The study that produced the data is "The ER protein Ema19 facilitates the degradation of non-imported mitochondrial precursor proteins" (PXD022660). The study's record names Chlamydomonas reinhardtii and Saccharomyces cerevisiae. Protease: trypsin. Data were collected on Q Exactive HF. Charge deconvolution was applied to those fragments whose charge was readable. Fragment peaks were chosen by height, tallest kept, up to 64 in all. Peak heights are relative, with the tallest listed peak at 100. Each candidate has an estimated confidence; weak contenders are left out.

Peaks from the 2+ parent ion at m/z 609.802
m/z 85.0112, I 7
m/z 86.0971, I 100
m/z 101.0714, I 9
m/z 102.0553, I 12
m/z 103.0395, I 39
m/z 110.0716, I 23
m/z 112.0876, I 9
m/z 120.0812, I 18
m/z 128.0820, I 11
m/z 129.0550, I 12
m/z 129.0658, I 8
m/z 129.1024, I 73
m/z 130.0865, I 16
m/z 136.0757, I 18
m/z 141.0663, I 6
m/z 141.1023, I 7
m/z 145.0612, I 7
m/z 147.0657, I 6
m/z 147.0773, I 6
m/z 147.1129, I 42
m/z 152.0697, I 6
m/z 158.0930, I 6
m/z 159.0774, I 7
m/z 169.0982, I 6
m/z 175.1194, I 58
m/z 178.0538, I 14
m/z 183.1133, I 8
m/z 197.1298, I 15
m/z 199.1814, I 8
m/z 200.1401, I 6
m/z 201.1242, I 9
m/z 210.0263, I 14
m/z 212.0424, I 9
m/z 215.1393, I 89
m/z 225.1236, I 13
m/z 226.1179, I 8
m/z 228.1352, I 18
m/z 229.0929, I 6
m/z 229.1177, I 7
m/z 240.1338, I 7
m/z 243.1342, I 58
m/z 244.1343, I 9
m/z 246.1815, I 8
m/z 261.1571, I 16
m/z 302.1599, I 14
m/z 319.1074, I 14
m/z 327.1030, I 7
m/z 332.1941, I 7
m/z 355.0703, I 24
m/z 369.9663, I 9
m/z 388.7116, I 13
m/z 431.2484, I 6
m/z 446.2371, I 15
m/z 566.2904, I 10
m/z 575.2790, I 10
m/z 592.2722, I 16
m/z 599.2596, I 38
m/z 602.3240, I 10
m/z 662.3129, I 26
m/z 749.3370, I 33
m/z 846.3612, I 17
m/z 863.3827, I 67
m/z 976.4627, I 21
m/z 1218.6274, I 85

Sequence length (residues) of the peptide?
The peptide is 11 residues long.

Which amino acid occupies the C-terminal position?
That is lysine (K).

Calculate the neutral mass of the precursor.
Mass (neutral) 1217.589 Da, computed as (m/z − 1.00728) × 2.

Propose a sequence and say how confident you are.
ELINSSENANK
Match probability: 99%

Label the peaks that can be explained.
- Imm-L/I, 86.0971
- a1, 102.0553
- y1-H2O, 129.1024
- y1-NH3, 130.0865
- y1, 147.1129
- IN-CO internal, 200.1401
- a2, 215.1393
- b2-H2O, 225.1236
- IN internal, 228.1352
- b2, 243.1342
- y2, 261.1571
- y3, 332.1941
- y4, 446.2371
- y5, 575.2790
- y6, 662.3129
- y7, 749.3370
- y8-NH3, 846.3612
- y8, 863.3827
- y9, 976.4627

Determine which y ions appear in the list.
y1, y2, y3, y4, y5, y6, y7, y8 and y9.